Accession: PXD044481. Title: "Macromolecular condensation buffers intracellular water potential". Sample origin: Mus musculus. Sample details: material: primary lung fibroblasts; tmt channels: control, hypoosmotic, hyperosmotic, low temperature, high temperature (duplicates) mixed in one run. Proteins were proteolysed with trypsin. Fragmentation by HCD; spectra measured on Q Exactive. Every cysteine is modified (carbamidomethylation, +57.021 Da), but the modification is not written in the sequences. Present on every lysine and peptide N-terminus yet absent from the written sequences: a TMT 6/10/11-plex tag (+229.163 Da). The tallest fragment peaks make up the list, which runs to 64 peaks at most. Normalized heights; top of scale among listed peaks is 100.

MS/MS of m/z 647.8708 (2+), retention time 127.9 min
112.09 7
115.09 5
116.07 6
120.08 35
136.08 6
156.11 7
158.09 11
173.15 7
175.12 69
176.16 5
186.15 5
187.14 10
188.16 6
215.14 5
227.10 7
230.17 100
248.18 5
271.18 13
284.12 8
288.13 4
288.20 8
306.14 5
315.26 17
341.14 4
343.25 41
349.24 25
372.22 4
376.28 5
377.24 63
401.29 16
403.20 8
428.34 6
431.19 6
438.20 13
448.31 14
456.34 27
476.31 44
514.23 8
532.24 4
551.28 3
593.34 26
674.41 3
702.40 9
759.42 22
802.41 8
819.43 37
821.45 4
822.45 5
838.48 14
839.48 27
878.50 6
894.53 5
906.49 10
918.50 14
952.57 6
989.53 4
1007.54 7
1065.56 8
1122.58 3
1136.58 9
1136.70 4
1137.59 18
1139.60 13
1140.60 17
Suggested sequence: FVPEGFTIR
ID confidence: 0.99
Mods: only the fixed ones
Theoretical neutral mass: 1293.7284 Da
Protein match: [F-actin]-monooxygenase MICAL1 (Mical1, Q8VDP3)
Neutral mass: 1293.727 Da
Residues the ladder does not order: P3-E4
Ions assigned:
112.09 7 Imm-R-NH3
115.09 5 none
116.07 6 none
120.08 35 Imm-F
136.08 6 none
156.11 7 none
158.09 11 y1-NH3
173.15 7 none
175.12 69 y1
176.16 5 none
186.15 5 none
187.14 10 internal TI-CO
188.16 6 none
215.14 5 internal TI
227.10 7 internal PE
230.17 100 whole tag
248.18 5 none
271.18 13 y2-NH3
284.12 8 internal PEG
288.13 4 internal GFT-H2O
288.20 8 y2
306.14 5 internal GFT
315.26 17 none
341.14 4 none
343.25 41 none
349.24 25 a1
372.22 4 y3-NH3
376.28 5 none
377.24 63 b1
401.29 16 none
403.20 8 none
428.34 6 none
431.19 6 internal PEGF
438.20 13 none
448.31 14 a2
456.34 27 none
476.31 44 b2
514.23 8 none
532.24 4 internal PEGFT
551.28 3 none
593.34 26 y5
674.41 3 a4
702.40 9 b4
759.42 22 b5
802.41 8 y7-NH3
819.43 37 y7
821.45 4 none
822.45 5 none
838.48 14 none
839.48 27 none
878.50 6 a6
894.53 5 none
906.49 10 b6
918.50 14 y8
952.57 6 none
989.53 4 b7-H2O
1007.54 7 b7
1065.56 8 none
1122.58 3 none
1136.58 9 none
1136.70 4 none
1137.59 18 none
1139.60 13 none
1140.60 17 none